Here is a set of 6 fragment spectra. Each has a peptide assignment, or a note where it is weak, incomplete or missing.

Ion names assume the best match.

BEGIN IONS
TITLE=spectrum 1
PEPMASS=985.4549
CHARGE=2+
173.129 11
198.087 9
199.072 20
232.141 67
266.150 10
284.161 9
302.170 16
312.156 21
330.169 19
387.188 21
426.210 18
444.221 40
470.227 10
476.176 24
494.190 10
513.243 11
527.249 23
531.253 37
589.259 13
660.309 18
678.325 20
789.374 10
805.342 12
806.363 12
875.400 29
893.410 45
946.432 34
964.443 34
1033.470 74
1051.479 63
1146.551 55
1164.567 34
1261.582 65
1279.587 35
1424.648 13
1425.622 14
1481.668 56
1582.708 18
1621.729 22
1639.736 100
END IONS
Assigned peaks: -
Peptide call: unknown

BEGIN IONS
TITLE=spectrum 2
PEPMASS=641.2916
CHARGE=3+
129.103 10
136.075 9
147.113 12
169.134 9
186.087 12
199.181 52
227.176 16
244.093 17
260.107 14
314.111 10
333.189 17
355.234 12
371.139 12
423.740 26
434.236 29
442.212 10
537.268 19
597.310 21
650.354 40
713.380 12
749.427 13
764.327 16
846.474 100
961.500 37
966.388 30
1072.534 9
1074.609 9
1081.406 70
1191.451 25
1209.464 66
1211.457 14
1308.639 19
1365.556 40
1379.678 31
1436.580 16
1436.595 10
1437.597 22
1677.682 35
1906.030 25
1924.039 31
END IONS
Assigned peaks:
434.236 y(4)
597.310 y(5) +Y
136.075 Imm-Y
Peptide call: IKPYKC(cam)EMC(cam)DYSTAR
Assignment confidence: toss-up, 60%

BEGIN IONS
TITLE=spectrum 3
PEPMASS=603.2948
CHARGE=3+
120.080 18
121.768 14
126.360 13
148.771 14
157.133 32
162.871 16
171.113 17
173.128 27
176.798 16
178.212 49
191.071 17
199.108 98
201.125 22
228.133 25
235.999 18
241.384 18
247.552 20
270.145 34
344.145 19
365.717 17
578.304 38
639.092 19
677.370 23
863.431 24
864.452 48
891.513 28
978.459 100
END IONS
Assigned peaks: -
Peptide call: unassigned

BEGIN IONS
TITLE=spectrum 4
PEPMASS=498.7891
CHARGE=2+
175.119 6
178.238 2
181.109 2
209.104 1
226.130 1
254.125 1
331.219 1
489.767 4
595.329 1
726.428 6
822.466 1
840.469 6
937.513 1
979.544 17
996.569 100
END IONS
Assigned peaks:
175.119 y(1) +R
726.428 y(6)
840.469 y(7) +N
595.329 b(5)
822.466 b(7) +IN
254.125 b(2)-NH3
996.569 parent
Peptide call: RNPNIINR
Assignment confidence: very likely, 90%

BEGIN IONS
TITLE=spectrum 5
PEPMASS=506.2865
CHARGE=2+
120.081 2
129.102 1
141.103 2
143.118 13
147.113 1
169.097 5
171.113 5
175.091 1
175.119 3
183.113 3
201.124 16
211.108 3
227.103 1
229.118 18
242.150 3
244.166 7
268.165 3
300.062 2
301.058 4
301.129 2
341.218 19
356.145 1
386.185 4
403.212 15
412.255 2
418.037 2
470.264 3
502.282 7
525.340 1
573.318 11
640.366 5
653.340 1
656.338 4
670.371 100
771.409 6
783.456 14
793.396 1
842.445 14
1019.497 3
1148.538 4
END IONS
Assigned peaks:
175.119 y(1) +R
403.212 y(3) +PM
502.282 y(4) +V
573.318 y(5) +A
670.371 y(6) +P
783.456 y(7) +L
229.118 b(2) +EV
386.185 y(3)-NH3
653.340 y(6)-NH3
211.108 b(2)-H2O
201.124 a(2)
141.103 internal PA-CO
143.118 internal AV-CO
169.097 internal PA
171.113 internal AV
268.165 internal PAV
Peptide call: EVLPAVPMR
Assignment confidence: near certain, 99%

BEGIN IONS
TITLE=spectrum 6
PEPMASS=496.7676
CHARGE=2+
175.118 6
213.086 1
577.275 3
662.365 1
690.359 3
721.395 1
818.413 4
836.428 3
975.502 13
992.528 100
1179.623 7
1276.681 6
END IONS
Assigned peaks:
175.118 y(1) +R
721.395 y(6)
836.428 y(7) +D
577.275 b(5)
690.359 b(6) +L
818.413 b(7) +Q
662.365 a(6)
992.528 parent
Peptide call: RDAYALQR
Assignment confidence: very likely, 90%

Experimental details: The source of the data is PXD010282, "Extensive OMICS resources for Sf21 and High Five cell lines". Species listed for the study: Spodoptera frugiperda and Trichoplusia ni. Proteins were proteolysed with trypsin. Peaks come from MaxQuant's processed lists, in which most multiply charged fragments are given as 1+.